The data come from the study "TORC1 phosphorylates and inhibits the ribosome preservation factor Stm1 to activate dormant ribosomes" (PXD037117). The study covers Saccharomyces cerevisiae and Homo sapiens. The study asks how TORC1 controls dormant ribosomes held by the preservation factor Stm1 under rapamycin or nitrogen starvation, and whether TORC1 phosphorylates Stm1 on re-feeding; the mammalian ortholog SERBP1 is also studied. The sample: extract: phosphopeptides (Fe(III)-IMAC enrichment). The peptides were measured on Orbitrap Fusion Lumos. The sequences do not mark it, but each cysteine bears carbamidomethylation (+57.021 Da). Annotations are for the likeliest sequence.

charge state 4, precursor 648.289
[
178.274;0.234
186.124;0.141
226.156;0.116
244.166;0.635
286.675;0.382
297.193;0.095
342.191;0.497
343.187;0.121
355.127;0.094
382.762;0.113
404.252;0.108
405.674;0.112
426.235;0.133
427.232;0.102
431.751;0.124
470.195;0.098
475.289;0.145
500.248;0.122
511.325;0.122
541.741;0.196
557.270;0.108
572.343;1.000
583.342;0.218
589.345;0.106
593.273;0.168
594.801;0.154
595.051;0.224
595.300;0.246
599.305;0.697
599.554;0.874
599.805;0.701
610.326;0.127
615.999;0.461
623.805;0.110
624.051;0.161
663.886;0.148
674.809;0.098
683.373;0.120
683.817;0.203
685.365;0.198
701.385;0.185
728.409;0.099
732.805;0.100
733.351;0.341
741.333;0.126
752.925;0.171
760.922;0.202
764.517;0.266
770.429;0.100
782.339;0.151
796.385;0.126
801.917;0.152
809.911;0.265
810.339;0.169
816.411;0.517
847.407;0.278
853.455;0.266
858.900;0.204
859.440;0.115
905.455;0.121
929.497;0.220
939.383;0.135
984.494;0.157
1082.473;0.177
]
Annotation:
404.25 → y3 +KEK
475.29 → y4 +A
572.34 → y5 +P
286.68 → y5++
701.39 → y6 +E
816.41 → y7 +D
929.50 → y8 +I
663.89 → y12++
728.41 → y13++ +E
186.12 → b2 +KG
500.25 → b5 +NAE
557.27 → b6 +G
683.37 → y6-H2O
342.19 → y6-H2O++
732.81 → b14-H3PO4++
782.34 → b15-H3PO4++
297.19 → internal-PAK
426.24 → internal-EPAK
Possible identities:
1. KGNAEGS[Phospho]S[Phospho]DEEGKLVIDEPAKEK (prob. 0.99)
Calculated monoisotopic mass: 2589.1248 Da | Intensity explained: 30% | Bond coverage: 11 of 22 | Order taken from the database: K1-G2, N3-E5, S7-E10, G12-V15, K21-K23